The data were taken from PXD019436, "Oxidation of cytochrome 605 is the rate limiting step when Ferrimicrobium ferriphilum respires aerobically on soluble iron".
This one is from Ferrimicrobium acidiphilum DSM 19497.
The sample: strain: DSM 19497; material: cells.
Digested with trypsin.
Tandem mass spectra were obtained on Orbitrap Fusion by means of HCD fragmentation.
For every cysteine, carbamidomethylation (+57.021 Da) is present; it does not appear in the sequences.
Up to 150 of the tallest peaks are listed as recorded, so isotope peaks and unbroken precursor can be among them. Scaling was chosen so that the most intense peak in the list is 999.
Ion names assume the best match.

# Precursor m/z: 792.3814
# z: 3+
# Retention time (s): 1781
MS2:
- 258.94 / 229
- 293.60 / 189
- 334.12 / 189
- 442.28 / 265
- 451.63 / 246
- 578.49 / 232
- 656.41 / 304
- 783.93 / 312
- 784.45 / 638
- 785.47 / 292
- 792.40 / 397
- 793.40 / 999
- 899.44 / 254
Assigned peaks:
ion	m/z
y4	442.28
y6	656.41
y7	784.45
Rank 1: GSDM(+15.99)ETGQHVFETGVQITPAVR
Chance of being right: 0.60
Precursor neutral mass: 2374.122 Da